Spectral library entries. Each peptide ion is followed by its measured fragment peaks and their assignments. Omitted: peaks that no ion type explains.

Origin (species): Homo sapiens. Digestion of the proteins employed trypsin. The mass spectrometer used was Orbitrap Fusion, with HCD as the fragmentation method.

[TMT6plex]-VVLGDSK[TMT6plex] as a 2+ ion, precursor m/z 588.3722
	230.169;1000 "cleaved tag"
	301.243;81 "a1"
	329.237;166 "b1"
	376.275;297 "y1"
	428.306;95 "b2"
	463.307;123 "y2"
	541.390;37 "b3"
	635.358;67 "y4"
	713.438;52 "b5"
	748.440;59 "y5"
	847.510;73 "y6"
Probability correct: 0.95

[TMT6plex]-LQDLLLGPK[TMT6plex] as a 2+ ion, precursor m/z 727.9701
	230.170;1000 "cleaved tag"
	244.093;36 "internal QD"
	315.258;146 "a1"
	343.253;248 "b1"
	357.175;60 "internal QDL"
	376.275;202 "y1"
	443.320;28 "a2"
	471.311;139 "b2"
	473.328;327 "y2"
	530.348;601 "y3"
	586.338;715 "b3"
	643.433;345 "y4"
	671.425;41 "a4"
	699.421;435 "b4"
	718.971;32 "precursor-18^2+"
	756.520;159 "y5"
	812.507;451 "b5"
	869.608;160 "y6"
	897.594;41 "a6"
	925.591;261 "b6"
	982.615;163 "b7"
	1112.685;84 "y8"
Probability correct: 0.99

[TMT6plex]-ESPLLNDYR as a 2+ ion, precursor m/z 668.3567
	136.075;138 "imm. Y"
	158.092;59 "y1-17"
	175.118;242 "y1"
	183.149;27 "internal PL-28"
	185.092;15 "internal SP"
	211.143;38 "internal PL"
	228.133;12 "internal LN"
	230.076;19 "internal ND"
	230.169;247 "cleaved tag"
	298.175;30 "internal SPL"
	320.170;15 "y2-18"
	321.155;107 "y2-17"
	331.217;101 "a1"
	338.181;1000 "y2"
	343.161;14 "internal LND"
	359.212;202 "b1"
	411.260;12 "internal SPLL"
	418.248;66 "a2"
	428.233;17 "b2-18"
	436.183;16 "y3-17"
	438.269;20 "internal PLLN"
	446.243;179 "b2"
	550.222;26 "y4-17"
	553.296;30 "internal PLLND"
	567.251;21 "y4"
	628.381;71 "a4"
	656.379;219 "b4"
	680.338;19 "y5"
	741.467;41 "a5"
	769.462;89 "b5"
	883.510;46 "b6"
	890.467;82 "y7"
	977.501;103 "y8"
	981.513;20 "b7-17"
	998.532;221 "b7"
Probability correct: 0.99

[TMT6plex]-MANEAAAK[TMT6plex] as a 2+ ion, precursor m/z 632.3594
	230.170;885 "cleaved tag"
	333.215;67 "a1"
	361.209;156 "b1"
	376.275;1000 "y1"
	432.248;60 "b2"
	447.314;70 "y2"
	518.350;102 "y3"
	546.286;63 "b3"
	589.387;83 "y4"
	675.331;131 "b4"
	817.413;108 "b6"
	832.460;44 "y6"
	888.452;68 "b7"
	903.505;104 "y7"
Probability correct: 0.99